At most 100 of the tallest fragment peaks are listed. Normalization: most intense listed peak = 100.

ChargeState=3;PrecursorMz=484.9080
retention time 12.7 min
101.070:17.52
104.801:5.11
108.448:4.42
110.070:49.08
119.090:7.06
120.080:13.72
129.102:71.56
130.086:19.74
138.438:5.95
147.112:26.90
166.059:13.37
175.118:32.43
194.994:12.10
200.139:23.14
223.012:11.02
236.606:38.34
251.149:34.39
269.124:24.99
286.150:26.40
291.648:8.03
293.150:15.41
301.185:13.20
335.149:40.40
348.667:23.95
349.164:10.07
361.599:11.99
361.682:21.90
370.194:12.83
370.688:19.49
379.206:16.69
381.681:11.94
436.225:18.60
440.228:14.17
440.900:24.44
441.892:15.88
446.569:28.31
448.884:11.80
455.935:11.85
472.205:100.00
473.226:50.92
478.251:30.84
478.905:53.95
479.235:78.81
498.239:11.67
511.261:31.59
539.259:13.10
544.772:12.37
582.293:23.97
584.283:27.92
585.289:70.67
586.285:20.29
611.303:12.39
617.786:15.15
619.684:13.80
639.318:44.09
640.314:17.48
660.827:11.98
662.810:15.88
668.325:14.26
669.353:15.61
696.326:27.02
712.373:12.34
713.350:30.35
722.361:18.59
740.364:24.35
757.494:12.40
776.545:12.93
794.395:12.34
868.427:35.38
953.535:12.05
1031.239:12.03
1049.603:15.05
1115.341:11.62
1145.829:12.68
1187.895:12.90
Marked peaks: imm(Q) (101.070) | imm(H) (110.070) | y1 (175.118) | y3(2+) (236.606) | internal LH (251.149) | b2-NH3 (269.124) | b2 (286.150) | b6(2+) (291.648) | y4(2+) (293.150) | y2 (335.149) | y5-NH3(2+) (348.667) | b8-H2O(2+) (361.682) | b8(2+) (370.688) | internal QLH (379.206) | b4 (440.228) | y12(3+) (441.892) | y3 (472.205) | precursor-H2O(3+) (478.905) | precursor-NH3(3+) (479.235) | y9-H2O(2+) (498.239) | b5 (511.261) | b6 (582.293) | y11(2+) (584.283) | y4 (585.289) | b7 (639.318) | y5-NH3 (696.326) | a8 (712.373) | y5 (713.350) | b8-H2O (722.361) | b8 (740.364) | b9 (868.427)
Sequence: ERPGAAGTQLHC(+57.02)R
P(correct): 99%
Modifications: carbamidomethylation on C12 | Formula: C58H97N23O19S | Monoisotopic mass: 1451.7052 Da | Precursor error: -2.1 ppm | Backbone bonds with an ion: 11 of 12 | Neutral mass: 1451.702 Da

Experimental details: Peptides were fragmented with HCD. Origin: chemical peptide synthesis.